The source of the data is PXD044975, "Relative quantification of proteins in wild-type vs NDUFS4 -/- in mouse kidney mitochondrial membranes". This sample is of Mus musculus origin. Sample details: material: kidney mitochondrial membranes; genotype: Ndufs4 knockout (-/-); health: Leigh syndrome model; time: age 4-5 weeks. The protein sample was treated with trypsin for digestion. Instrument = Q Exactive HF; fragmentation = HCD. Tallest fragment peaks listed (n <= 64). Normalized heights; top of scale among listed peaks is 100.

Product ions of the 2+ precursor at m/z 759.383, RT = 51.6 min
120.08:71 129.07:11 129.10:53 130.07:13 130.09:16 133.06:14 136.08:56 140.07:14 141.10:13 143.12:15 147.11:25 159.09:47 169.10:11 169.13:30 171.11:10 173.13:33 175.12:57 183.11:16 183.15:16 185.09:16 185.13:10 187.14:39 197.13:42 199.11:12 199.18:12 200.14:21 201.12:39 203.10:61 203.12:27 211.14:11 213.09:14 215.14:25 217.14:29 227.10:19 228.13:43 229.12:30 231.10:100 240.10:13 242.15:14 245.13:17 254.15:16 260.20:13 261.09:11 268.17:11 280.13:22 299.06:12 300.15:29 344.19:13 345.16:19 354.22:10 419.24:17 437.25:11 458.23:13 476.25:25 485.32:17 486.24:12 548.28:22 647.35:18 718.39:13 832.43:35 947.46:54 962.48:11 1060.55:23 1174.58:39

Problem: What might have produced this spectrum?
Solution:
* TEINLDNAVEMIR | 99%

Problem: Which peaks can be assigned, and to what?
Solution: 175.12 [y1] | 419.24 [y3] | 548.28 [y4] | 647.35 [y5] | 718.39 [y6] | 832.43 [y7] | 947.46 [y8] | 1060.55 [y9] | 1174.58 [y10] | 231.10 [b2] | 213.09 [b2-18] | 203.10 [a2] | 300.15 [int AVE]